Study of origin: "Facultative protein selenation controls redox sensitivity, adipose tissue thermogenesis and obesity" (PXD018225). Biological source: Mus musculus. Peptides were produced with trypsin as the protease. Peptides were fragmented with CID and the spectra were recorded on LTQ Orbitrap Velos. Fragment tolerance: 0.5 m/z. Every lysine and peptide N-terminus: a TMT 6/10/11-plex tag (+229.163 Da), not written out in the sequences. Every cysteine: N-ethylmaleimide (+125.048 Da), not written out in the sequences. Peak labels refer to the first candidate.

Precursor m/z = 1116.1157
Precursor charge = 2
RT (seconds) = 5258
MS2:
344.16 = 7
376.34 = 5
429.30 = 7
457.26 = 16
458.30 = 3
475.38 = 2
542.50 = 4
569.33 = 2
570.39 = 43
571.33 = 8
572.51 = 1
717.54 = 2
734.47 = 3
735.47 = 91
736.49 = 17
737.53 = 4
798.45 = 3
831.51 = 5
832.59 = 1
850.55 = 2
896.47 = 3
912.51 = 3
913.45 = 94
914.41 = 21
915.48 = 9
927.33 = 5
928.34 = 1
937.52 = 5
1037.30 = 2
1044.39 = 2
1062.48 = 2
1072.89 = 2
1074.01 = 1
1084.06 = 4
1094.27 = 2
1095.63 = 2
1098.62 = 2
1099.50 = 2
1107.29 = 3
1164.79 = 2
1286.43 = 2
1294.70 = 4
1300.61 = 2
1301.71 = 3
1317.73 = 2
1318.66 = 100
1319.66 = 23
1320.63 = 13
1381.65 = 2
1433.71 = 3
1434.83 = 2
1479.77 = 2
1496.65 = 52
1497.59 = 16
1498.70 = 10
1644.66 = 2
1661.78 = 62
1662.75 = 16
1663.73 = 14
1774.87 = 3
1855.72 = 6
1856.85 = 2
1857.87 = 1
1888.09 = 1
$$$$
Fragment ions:
376.34 y1 +K
475.38 y2 +V
735.47 y4 +PY
850.55 y5 +D
937.52 y6 +S
1318.66 y10
1433.71 y11 +D
1661.78 y13 +PM
831.51 y13^2
1774.87 y14 +I
344.16 b1 +N
457.26 b2 +L
570.39 b3 +I
798.45 b5 +PM
913.45 b6 +D
1294.70 b10
1381.65 b11 +S
1496.65 b12 +D
1300.61 y10-18
1301.71 y10-17
896.47 b6-17
429.30 a2
1107.29 parent-18^2
571.33 b3 iso1
736.49 y4 iso1
914.41 b6 iso1
1319.66 y10 iso1
1434.83 y11 iso1
1497.59 b12 iso1
1662.75 y13 iso1
Possible identities: {"NLIPMDPNGLSDPYVK": "near certain"}
Molecular formula: C95[13C]8H165N21[15N]2O29S | Calculated monoisotopic mass: 2230.2073 Da | Error: +4.3 ppm | Explained intensity: 84% | Bonds covered: 10 of 15 | Measured neutral mass: 2230.217 Da